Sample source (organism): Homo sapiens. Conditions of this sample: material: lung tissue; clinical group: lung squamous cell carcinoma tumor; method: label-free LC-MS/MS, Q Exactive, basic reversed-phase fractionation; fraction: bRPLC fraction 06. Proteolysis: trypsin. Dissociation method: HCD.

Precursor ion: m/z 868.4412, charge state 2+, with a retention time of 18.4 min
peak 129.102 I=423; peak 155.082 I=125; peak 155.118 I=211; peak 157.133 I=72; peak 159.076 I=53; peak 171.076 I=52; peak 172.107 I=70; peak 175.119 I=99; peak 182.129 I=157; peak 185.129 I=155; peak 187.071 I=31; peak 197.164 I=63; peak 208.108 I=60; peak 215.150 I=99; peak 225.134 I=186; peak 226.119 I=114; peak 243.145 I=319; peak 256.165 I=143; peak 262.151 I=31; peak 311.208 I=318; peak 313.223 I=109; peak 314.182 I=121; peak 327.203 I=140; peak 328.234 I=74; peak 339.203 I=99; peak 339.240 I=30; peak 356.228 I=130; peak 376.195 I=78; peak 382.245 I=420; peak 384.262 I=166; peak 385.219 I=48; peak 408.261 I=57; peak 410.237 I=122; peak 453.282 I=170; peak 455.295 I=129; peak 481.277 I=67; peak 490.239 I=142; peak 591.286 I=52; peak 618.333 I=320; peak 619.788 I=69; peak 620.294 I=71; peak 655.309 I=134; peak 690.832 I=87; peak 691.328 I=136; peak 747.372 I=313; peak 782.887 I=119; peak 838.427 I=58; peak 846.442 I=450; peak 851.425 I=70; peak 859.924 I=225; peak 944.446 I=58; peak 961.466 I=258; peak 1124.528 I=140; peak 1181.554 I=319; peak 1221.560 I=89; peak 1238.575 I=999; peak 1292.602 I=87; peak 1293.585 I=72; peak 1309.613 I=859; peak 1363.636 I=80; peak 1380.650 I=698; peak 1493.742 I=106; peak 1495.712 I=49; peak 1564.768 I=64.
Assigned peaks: 175.119 [y1]; 262.151 [y2]; 376.195 [y3]; 490.239 [y4]; 618.333 [y5]; 747.372 [y6]; 846.442 [y7]; 961.466 [y8]; 1124.528 [y9]; 1181.554 [y10]; 591.286 [y10(2+)]; 1238.575 [y11]; 619.788 [y11(2+)]; 1309.613 [y12]; 655.309 [y12(2+)]; 1380.650 [y13]; 690.832 [y13(2+)]; 1493.742 [y14]; 1564.768 [y15]; 782.887 [y15(2+)]; 172.107 [b1]; 243.145 [b2]; 356.228 [b3]; 944.446 [y8-NH3]; 1221.560 [y11-NH3]; 1292.602 [y12-NH3]; 1363.636 [y13-NH3]; 225.134 [b2-H2O]; 226.119 [b2-NH3]; 339.203 [b3-NH3]; 410.237 [b4-NH3]; 481.277 [b5-NH3]; 215.150 [a2]; 328.234 [a3]; 859.924 [prec-NH3(2+)]; 157.133 [internal AL-CO]; 185.129 [internal AL]; 256.165 [internal ALA]; 327.203 [internal ALAA]; 620.294 [y11(2+) isotope]; 691.328 [y13(2+) isotope]
Ranked matches:
1. [Carbamyl]-KALAAGGYDVEKNNSR [very high]
Mods: carbamylation on the N-terminus | Molecular formula: C72H118N24O26 | Mass error: +1.7 ppm | Species: Homo sapiens | Residues the ladder does not order: none